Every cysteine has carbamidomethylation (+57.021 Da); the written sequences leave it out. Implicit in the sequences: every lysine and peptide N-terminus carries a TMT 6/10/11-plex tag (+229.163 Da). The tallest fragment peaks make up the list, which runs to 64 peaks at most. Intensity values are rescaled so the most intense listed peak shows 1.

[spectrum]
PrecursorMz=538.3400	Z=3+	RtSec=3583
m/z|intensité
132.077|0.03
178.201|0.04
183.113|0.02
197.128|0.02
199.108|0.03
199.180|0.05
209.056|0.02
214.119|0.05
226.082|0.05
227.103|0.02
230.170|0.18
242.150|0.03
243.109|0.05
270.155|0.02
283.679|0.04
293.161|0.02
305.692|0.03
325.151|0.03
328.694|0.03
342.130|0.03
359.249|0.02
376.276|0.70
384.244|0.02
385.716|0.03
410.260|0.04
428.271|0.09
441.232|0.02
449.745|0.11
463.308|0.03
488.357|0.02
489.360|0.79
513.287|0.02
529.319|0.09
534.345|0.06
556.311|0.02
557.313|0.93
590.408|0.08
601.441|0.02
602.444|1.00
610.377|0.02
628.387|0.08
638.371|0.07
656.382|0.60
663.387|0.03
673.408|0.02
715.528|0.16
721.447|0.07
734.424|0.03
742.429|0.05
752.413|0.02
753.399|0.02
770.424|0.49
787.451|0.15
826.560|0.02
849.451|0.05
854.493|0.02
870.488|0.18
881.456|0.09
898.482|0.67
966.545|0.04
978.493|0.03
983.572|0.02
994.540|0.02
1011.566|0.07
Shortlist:
1. PTEVNQILIK	99%
Mods: only the fixed ones; Calculated monoisotopic mass: 1611.9965 Da; Mass error: +1.0 ppm; Intensity explained: 83%; Bond coverage: 8 of 9; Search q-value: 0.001; Protein's organism: Mus musculus; Order not fixed by the main ion series: P1-T2
Matched peaks: 376.276 = y1; 489.360 = y2; 602.444 = y3; 715.528 = y4; 428.271 = b2; 557.313 = b3; 656.382 = b4; 770.424 = b5; 898.482 = b6; 1011.566 = b7; 359.249 = y1-17; 826.560 = y5-17; 410.260 = b2-18; 638.371 = b4-18; 752.413 = b5-18; 753.399 = b5-17; 881.456 = b6-17; 994.540 = b7-17; 529.319 = a3; 628.387 = a4; 742.429 = a5; 870.488 = a6; 983.572 = a7; 214.119 = internal-VN; 242.150 = internal-QI; 243.109 = internal-NQ; 230.170 = intact tag

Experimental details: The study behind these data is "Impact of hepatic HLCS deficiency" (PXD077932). Source species: Mus musculus. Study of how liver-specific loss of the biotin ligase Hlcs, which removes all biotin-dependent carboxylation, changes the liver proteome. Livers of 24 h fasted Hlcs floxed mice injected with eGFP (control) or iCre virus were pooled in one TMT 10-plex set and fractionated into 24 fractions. Sample conditions: run type: fraction series; material: liver; genotype: Hlcs floxed; time: 24 h fasted; tmt mix: eGFP-injected control and iCre-injected Hlcs liver knockout; fraction: 9. The proteins had been digested by trypsin. Tandem mass spectra were obtained on Orbitrap Fusion Lumos by means of HCD fragmentation.